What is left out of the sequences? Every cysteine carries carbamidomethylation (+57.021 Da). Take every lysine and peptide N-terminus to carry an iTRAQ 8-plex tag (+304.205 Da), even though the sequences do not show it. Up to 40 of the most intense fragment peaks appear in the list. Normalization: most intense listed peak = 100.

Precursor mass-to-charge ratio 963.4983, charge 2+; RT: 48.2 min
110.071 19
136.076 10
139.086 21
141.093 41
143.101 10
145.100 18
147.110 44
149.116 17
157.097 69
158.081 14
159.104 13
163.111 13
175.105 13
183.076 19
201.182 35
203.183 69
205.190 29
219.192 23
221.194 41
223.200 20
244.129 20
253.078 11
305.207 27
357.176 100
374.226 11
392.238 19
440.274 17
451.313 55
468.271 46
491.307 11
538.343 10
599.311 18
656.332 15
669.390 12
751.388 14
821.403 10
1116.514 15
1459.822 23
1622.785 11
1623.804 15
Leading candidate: YMGPIEFDMSK
Confidence: confident, 99%
Mods: only the fixed ones | Theoretical neutral mass: 1924.9888 Da | Error: -3.5 ppm | Measured neutral mass: 1924.982 Da | Stretches of unproven order: P4-D8
Fragment assignments:
m/z 451.313: y1
m/z 538.343: y2
m/z 669.390: y3
m/z 468.271: b1
m/z 599.311: b2
m/z 656.332: b3
m/z 440.274: a1
m/z 136.076: imm(Y)

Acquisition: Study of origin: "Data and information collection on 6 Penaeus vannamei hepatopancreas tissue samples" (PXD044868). The sample originates from Penaeus vannamei. Sample conditions: material: hepatopancreas; treatment: white spot syndrome virus infection; time: 12 h post infection. Digested with trypsin. The spectra were recorded on Q Exactive HF.